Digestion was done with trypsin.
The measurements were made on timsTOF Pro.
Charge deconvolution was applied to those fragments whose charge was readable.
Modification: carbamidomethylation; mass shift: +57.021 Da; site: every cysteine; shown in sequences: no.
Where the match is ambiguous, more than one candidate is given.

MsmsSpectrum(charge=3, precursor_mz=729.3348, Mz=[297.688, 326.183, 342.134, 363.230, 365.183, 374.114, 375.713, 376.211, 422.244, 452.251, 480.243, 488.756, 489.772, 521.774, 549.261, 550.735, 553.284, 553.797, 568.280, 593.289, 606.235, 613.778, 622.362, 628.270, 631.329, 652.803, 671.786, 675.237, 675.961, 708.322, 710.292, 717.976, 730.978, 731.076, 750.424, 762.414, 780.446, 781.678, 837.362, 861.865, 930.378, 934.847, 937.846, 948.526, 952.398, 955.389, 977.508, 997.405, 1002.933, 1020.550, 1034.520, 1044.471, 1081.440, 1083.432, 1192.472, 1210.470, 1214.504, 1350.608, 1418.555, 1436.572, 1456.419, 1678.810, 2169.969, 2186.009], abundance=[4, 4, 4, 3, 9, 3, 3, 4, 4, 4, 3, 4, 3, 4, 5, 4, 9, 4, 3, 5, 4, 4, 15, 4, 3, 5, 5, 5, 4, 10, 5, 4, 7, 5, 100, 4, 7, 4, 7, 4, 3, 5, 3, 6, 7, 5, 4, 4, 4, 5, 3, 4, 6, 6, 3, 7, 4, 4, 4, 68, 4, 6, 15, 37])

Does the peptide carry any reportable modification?
Nope.

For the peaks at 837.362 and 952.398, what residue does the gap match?
Gap: 115.036 | Match: aspartate (D) | Residue mass: 115.027

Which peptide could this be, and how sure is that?
VPRPTAQPEEEDEDEVSMK
Match confidence: 99%

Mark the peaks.
b7 750.424 | y12 1436.572 | b6 622.362 | y6 708.322 | b10(2+) 553.284 | y3 365.183 | y10 1210.470 | y7 837.362 | y8 952.398 | y9 1081.440 | y5 593.289 | b9(2+) 488.756 | b15(2+) 861.865 | y12-H2O 1418.555 | int. EED 374.114 | b9-NH3(2+) 480.243 | y10-H2O 1192.472 | b7(2+) 375.713

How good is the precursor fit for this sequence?
Calculated m/z 729.3354 implies an error of -0.9 ppm.

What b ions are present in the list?
b6, b7, b9, b10 and b15.

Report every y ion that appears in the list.
y3, y5, y6, y7, y8, y9, y10 and y12.

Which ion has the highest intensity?
What appears at m/z 750.424 is b7, namely the first 7 residues (VPRPTAQ), charge 1+.